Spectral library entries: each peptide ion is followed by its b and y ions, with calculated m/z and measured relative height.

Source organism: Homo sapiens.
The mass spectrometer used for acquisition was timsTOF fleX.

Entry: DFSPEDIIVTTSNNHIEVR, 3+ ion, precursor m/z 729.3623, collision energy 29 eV
263.103	28	b2
274.187	14	y2
350.135	39	b3
403.230	54	y3
535.273	46	y9^2
585.797	37	y10^2
635.331	67	y11^2
653.373	7	y5
691.257	22	b6
691.873	54	y12^2
748.415	33	y13^2
804.341	13	b7
805.928	60	y14^2
870.450	46	y15^2
881.459	21	y7
917.425	26	b8
918.976	100	y16^2
962.492	42	y17^2
968.491	30	y8
1069.538	18	y9
1170.586	21	y10
1269.655	10	y11

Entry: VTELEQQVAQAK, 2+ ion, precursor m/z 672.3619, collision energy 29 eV
218.150	69	y2
330.166	39	b3
346.208	66	y3
417.246	100	y4
443.250	56	b4
516.314	77	y5
572.293	72	b5
644.373	77	y6
700.351	43	b6
772.431	95	y7
828.410	42	b7
901.474	16	y8
927.478	43	b8
998.515	60	b9
1014.558	54	y9
1126.574	8	b10
1143.600	39	y10
1197.611	35	b11

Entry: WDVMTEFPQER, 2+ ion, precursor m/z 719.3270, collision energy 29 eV
302.114	76	b2
401.182	76	b3
529.273	100	y4
532.222	29	b4
633.270	42	b5
676.341	91	y5
762.313	46	b6
805.384	44	y6
906.432	39	y7
909.381	16	b7
1037.472	42	y8
1136.541	24	y9
1251.567	36	y10

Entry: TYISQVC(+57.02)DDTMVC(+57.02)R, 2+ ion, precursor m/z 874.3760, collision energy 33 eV
265.118	52	b2
335.150	42	y2
378.202	50	b3
434.218	59	y3
465.234	50	b4
565.258	51	y4
593.293	35	b5
666.306	37	y5
692.361	62	b6
781.333	48	y6
852.392	59	b7
896.360	27	y7
967.419	51	b8
1056.391	100	y8
1155.459	39	y9
1183.494	33	b10
1283.518	46	y10
1314.534	34	b11
1370.550	24	y11
1413.603	7	b12
1483.634	16	y12

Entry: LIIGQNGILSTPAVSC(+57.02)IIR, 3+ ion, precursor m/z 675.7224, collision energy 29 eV
227.175	33	b2
401.287	31	y3
458.258	100	y8^2
508.781	39	y9^2
561.318	31	y4
648.350	35	y5
696.404	26	b7
747.418	37	y6
809.488	52	b8
818.455	19	y7
899.996	38	y17^2
915.508	93	y8
922.572	31	b9
1009.604	18	b10
1016.556	22	y9
1103.588	18	y10
1110.652	20	b11
1216.672	35	y11

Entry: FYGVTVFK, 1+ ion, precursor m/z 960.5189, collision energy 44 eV
368.160	100	b3
494.297	74	y4
568.277	95	b5
593.366	80	y5
650.387	80	y6
667.345	48	b6
814.413	90	b7

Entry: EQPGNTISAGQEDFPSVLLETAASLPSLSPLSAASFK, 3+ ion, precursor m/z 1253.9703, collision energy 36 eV
381.213	48	y3
610.320	100	y6
740.357	75	b7
820.456	72	y8
907.488	75	y9
1204.657	45	y12
1404.773	64	y14

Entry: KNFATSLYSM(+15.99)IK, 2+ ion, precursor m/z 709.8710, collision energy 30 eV
494.264	76	y4
657.328	100	y5
762.414	67	b7
770.412	68	y6
925.478	39	b8
1029.529	67	y9
1159.545	12	b10
1176.597	47	y10
1290.640	55	y11

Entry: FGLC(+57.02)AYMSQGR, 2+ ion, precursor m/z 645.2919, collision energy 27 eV
447.231	39	y4
478.212	50	b4
549.249	37	b5
578.271	50	y5
712.312	40	b6
741.335	100	y6
812.372	26	y7
972.403	65	y8
1058.443	22	b9
1085.487	26	y9
1142.508	35	y10

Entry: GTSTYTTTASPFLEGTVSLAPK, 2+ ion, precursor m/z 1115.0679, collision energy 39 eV
244.166	100	y2
515.319	71	y5
611.267	35	b6
712.315	57	b7
772.456	85	y8
813.362	65	b8
884.400	57	b9
901.499	31	y9
971.432	9	b10
1258.704	33	y12
1328.637	52	b13
1345.736	55	y13
1416.773	9	y14
1517.821	58	y15

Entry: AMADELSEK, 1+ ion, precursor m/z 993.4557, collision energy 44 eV
363.187	77	y3
476.271	80	y4
518.192	100	b5
605.314	67	y5
631.276	37	b6
720.341	45	y6
791.378	68	y7
847.350	22	b8

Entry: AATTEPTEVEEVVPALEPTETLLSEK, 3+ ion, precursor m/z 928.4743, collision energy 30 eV
474.219	26	b5
714.385	100	y13^2
763.919	77	y14^2
819.446	25	y7
900.431	23	b9
992.030	12	y18^2
1257.584	24	b12
1356.653	15	b13
1427.763	28	y13